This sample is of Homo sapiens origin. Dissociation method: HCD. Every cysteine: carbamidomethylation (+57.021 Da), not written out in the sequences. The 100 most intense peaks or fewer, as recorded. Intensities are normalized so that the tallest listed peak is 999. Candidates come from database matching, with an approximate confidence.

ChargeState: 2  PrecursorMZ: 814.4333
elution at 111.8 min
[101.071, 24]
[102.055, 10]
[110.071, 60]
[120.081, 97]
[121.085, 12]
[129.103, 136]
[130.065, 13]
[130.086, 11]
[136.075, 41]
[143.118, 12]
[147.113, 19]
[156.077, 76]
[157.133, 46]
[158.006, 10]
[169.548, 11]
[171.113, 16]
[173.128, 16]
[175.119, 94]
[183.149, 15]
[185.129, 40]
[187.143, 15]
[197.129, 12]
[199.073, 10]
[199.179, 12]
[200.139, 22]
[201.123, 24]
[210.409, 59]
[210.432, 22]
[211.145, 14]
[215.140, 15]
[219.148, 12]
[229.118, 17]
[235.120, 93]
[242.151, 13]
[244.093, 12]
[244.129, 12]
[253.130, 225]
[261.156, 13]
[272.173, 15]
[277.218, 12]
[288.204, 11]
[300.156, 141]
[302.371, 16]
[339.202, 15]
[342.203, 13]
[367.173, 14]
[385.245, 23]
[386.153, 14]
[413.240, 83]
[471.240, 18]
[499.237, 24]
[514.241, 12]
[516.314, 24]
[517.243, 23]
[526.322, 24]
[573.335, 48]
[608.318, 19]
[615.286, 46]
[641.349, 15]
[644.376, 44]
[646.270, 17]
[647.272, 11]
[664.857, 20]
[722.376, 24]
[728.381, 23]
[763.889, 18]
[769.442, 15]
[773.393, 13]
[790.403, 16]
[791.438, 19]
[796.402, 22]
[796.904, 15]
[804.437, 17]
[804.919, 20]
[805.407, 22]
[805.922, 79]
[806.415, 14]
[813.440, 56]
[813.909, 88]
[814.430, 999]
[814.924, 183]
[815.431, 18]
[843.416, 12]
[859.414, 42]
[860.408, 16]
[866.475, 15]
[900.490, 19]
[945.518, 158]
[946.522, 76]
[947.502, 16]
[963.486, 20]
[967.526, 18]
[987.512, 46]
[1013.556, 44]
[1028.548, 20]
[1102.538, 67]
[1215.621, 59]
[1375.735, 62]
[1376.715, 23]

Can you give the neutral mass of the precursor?
The expression (m/z − 1.00728) × 2 evaluates to 1626.852 Da.

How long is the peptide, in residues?
14 amino acid residues.

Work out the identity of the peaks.
* 156.077 = y1 +H
* 253.130 = y2 +P
* 367.173 = y3 +N
* 514.241 = y4 +F
* 615.286 = y5 +T
* 728.381 = y6 +L
* 859.414 = y7 +M
* 987.512 = y8 +K
* 1102.538 = y9 +D
* 1215.621 = y10 +L
* 608.318 = y10 2+
* 664.857 = y11 2+ +L
* 722.376 = y12 2+ +D
* 185.129 = b2 +AL
* 300.156 = b3 +D
* 413.240 = b4 +L
* 526.322 = b5 +L
* 641.349 = b6 +D
* 769.442 = b7 +K
* 900.490 = b8 +M
* 1375.735 = b12
* 235.120 = y2-H2O
* 157.133 = a2
* 385.245 = a4
* 805.922 = p-NH3 2+
* 814.430 = p 2+
* 187.143 = internal LT-CO
* 197.129 = internal LT-H2O
* 201.123 = internal LD-CO
* 215.140 = internal LT
* 229.118 = internal LD
* 244.129 = internal DK
* 342.203 = internal LDL
* 110.071 = immonium H
* 120.081 = immonium F
* 121.085 = immonium F isotope

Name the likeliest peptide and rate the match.
ALDLLDKMLTFNPH - strong, 90%

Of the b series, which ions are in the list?
b2, b3, b4, b5, b6, b7, b8 and b12.

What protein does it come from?
Mitogen-activated protein kinase 1 (MAPK1, P28482), residues 286 to 299.